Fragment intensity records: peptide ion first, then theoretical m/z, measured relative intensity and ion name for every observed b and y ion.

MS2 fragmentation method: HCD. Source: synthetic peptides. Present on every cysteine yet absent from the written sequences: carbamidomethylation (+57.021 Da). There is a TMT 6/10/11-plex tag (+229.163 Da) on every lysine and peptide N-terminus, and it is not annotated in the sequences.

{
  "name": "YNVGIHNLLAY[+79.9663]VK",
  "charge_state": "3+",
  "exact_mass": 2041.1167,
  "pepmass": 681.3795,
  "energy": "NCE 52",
  "ions": {"376.28": [270, "y1"], "393.23": [230, "b1"], "457.26": [60, "b6^2+"], "475.34": [110, "y2"], "507.28": [589, "b2"], "514.28": [30, "b7^2+"], "606.34": [240, "b3"], "663.37": [999, "b4"], "718.37": [30, "y3"], "776.45": [320, "b5"], "789.41": [30, "y4"], "902.49": [10, "y5"]}
}

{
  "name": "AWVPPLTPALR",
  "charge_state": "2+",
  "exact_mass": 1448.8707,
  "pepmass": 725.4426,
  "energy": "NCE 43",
  "ions": {"175.12": [250, "y1"], "288.20": [30, "y2"], "301.21": [999, "b1"], "432.77": [50, "y8^2+"], "456.29": [190, "y4"], "487.29": [979, "b2"], "557.34": [70, "y5"], "586.36": [579, "b3"], "670.42": [30, "y6"], "767.48": [130, "y7"], "864.53": [719, "y8"], "893.54": [20, "b6"], "963.60": [90, "y9"], "994.59": [20, "b7"], "1149.68": [100, "y10"]}
}

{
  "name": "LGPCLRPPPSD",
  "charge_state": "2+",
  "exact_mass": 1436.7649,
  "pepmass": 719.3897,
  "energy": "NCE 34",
  "ions": {"318.13": [100, "y3"], "343.25": [609, "b1"], "400.28": [260, "b2"], "415.18": [390, "y4"], "463.78": [400, "b6^2+"], "512.24": [999, "y5"], "512.30": [40, "b7^2+"], "560.83": [50, "b8^2+"], "609.35": [40, "b9^2+"], "652.87": [330, "b10^2+"], "657.36": [90, "b4"], "668.34": [50, "y6"], "770.44": [100, "b5"], "781.42": [40, "y7"], "926.54": [320, "b6"], "1038.50": [160, "y9"], "1095.53": [569, "y10"]}
}

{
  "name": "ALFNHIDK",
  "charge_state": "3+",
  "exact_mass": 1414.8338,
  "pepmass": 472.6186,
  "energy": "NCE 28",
  "ions": {"301.21": [20, "b1"], "302.70": [10, "y3^2+"], "371.23": [180, "y4^2+"], "376.28": [230, "y1"], "406.73": [739, "b5^2+"], "414.29": [60, "b2"], "428.25": [10, "y5^2+"], "463.28": [150, "b6^2+"], "491.30": [999, "y2"], "520.79": [70, "b7^2+"], "561.36": [110, "b3"], "604.39": [440, "y3"], "675.40": [619, "b4"], "741.45": [20, "y4"], "812.46": [100, "b5"]}
}

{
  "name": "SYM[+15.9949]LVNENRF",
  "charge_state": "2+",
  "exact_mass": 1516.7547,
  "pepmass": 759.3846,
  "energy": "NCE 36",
  "ions": {"166.09": [83, "y1"], "317.20": [749, "b1"], "322.19": [146, "y2"], "436.23": [999, "y3"], "480.27": [624, "b2"], "565.27": [83, "y4"], "627.30": [416, "b3"], "676.85": [166, "b9^2+"], "679.32": [333, "y5"], "740.39": [416, "b4"], "778.38": [375, "y6"], "839.45": [187, "b5"], "891.47": [520, "y7"], "953.50": [146, "b6"], "1082.54": [104, "b7"], "1196.58": [83, "b8"]}
}

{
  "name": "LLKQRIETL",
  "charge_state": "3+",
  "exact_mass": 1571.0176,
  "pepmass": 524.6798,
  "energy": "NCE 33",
  "ions": {"132.10": [545, "y1"], "233.15": [999, "y2"], "343.25": [515, "b1"], "362.19": [61, "y3"], "407.30": [908, "b3^2+"], "456.34": [151, "b2"], "471.33": [545, "b4^2+"], "549.38": [182, "b5^2+"], "558.85": [242, "y7^2+"], "615.39": [726, "y8^2+"], "631.38": [61, "y5"], "670.44": [151, "b7^2+"], "720.97": [212, "b8^2+"], "759.44": [91, "y6"]}
}

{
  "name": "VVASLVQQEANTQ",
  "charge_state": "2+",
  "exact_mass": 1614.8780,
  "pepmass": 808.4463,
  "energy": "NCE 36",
  "ions": {"147.08": [420, "y1"], "248.12": [370, "y2"], "329.24": [330, "b1"], "362.17": [40, "y3"], "428.31": [320, "b2"], "433.20": [10, "y4"], "499.34": [330, "b3"], "586.38": [659, "b4"], "699.46": [999, "b5"], "798.53": [739, "b6"], "926.59": [290, "b7"], "1054.65": [100, "b8"], "1183.69": [90, "b9"], "1254.73": [30, "b10"], "1368.77": [10, "b11"]}
}

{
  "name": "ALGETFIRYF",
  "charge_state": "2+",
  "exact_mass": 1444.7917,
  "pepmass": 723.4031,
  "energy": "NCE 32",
  "ions": {"301.21": [410, "b1"], "329.15": [190, "y2"], "414.29": [260, "b2"], "471.31": [50, "b3"], "485.25": [60, "y3"], "559.33": [999, "b8^2+"], "600.36": [270, "b4"], "640.86": [240, "b9^2+"], "701.40": [430, "b5"], "745.40": [70, "y5"], "846.45": [250, "y6"], "848.47": [460, "b6"], "961.56": [180, "b7"], "1032.51": [230, "y8"], "1145.60": [290, "y9"]}
}

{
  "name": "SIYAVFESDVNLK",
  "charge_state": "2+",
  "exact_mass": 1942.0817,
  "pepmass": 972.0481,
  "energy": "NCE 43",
  "ions": {"317.20": [999, "b1"], "376.28": [450, "y1"], "430.29": [599, "b2"], "489.36": [180, "y2"], "593.35": [629, "b3"], "603.40": [140, "y3"], "664.39": [579, "b4"], "702.47": [120, "y4"], "763.46": [240, "b5"], "817.50": [30, "y5"], "904.53": [40, "y6"], "910.52": [50, "b6"], "1033.57": [20, "y7"], "1039.57": [30, "b7"], "1180.64": [20, "y8"], "1241.63": [50, "b9"]}
}

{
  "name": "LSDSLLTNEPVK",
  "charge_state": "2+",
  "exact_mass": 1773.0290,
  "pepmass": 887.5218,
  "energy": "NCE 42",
  "ions": {"343.25": [370, "b1"], "376.28": [849, "y1"], "430.29": [160, "b2"], "475.34": [80, "y2"], "545.31": [999, "b3"], "572.40": [979, "y3"], "632.35": [659, "b4"], "701.44": [90, "y4"], "745.43": [500, "b5"], "815.48": [80, "y5"], "858.51": [260, "b6"], "916.53": [120, "y6"], "959.56": [80, "b7"], "1029.61": [50, "y7"], "1073.60": [110, "b8"], "1202.65": [70, "b9"], "1229.73": [20, "y9"]}
}

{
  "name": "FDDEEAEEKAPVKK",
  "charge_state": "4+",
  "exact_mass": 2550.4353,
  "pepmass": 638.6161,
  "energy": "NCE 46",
  "ions": {"367.27": [50, "y2^2+"], "376.28": [649, "y1"], "416.80": [20, "y3^2+"], "453.32": [50, "y6^3+"], "465.33": [350, "y4^2+"], "492.27": [180, "b2"], "496.34": [70, "y7^3+"], "500.85": [190, "y5^2+"], "563.03": [30, "y9^3+"], "607.29": [999, "b3"], "679.48": [40, "y6^2+"], "687.40": [90, "y12^3+"], "733.53": [130, "y2"], "736.34": [400, "b4"], "744.00": [40, "y7^2+"], "776.38": [140, "b9^2+"], "808.52": [40, "y8^2+"], "811.90": [80, "b10^2+"], "832.60": [40, "y3"], "865.38": [430, "b5"], "929.65": [320, "y4"], "936.41": [190, "b6"], "1000.69": [140, "y5"], "1065.46": [210, "b7"], "1194.50": [110, "b8"]}
}